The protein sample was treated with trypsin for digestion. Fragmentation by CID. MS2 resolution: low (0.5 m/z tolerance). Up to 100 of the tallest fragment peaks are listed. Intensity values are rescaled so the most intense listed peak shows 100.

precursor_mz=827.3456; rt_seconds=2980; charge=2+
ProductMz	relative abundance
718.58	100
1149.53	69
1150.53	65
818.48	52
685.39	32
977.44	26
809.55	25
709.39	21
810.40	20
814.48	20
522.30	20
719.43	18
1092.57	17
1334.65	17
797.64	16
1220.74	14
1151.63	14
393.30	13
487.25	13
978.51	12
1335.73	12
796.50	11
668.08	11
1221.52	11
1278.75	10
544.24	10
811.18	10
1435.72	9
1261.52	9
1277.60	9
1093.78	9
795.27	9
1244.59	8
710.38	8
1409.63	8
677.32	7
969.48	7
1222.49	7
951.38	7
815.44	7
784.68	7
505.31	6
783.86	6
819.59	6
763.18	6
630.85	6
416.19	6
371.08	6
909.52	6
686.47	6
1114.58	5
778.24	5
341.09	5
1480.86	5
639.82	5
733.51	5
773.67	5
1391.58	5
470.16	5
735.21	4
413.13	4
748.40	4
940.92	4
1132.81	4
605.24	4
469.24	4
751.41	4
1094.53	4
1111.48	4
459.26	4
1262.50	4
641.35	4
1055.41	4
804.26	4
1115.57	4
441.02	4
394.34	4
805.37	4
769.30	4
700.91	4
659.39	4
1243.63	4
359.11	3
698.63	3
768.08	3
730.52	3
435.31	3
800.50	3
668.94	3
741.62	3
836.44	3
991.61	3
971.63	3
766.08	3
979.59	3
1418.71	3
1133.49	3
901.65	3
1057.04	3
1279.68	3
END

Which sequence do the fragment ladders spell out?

With a charge of 2+, the precursor at m/z 827.3456 amounts to 1652.677 Da as a neutral molecule.

Starting from water plus a proton (19.018), the y series reads from the C-terminus:
y? 393.30: +374.28 = a gap that this step does not resolve
y? 522.30: +129.00 = E
y? 685.39: +163.09 = Y
y? 814.48: +129.09 = E
y? 977.44: +162.96 = Y
y? 1092.57: +115.13 = D
y? 1149.53: +56.96 = G
y? 1220.74: +71.21 = A
y? 1277.60: +56.86 = G
y? 1334.65: +57.05 = G
y? 1435.72: +101.07 = T
From the last y ion to the whole peptide (MH+): 217.96 = a gap, perhaps A + F, or A + M(+15.99), or C + D, or M + S

In the b series, reading runs from the N-terminus and begins at a proton (1.007):
b? 677.32: +676.31 = a gap that this step does not resolve
b? 969.48: +292.16 = a gap, perhaps E + Y
b? 1261.52: +292.04 = a gap, perhaps E + Y
Subtracting water and the last b ion from MH+: 374.15 = a gap that this step does not resolve

What the steps support is [217.96]TGGAGDYEYE[374.28]; they leave the rest open.

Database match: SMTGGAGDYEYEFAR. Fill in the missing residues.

- SM: calculated 218.073, observed 217.96
- FAR: calculated 374.207, observed 374.28
Its calculated mass is 1652.678 Da, and the precursor gives 1652.677.

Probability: 0.99
Marked peaks: 359.11 is b4-H2O, 393.30 is y3, 394.34 is y3 13C, 416.19 is b5-H2O, 487.25 is b6-H2O, 522.30 is y4, 544.24 is b7-H2O, 668.08 is y12^2, 677.32 is b8, 685.39 is y5, 686.47 is y5 13C, 709.39 is y13-H2O^2, 718.58 is y13^2, 783.86 is y14^2, 796.50 is y6-H2O, 814.48 is y6, 815.44 is y6 13C, 818.48 is prec-H2O^2, 951.38 is b10-H2O, 969.48 is b10, 977.44 is y7, 978.51 is y7 13C, 1092.57 is y8, 1114.58 is b11-H2O, 1115.57 is b11-H2O 13C, 1149.53 is y9, 1220.74 is y10, 1261.52 is b12, 1262.50 is b12 13C, 1277.60 is y11, 1334.65 is y12, 1335.73 is y12 13C, 1418.71 is y13-NH3, 1435.72 is y13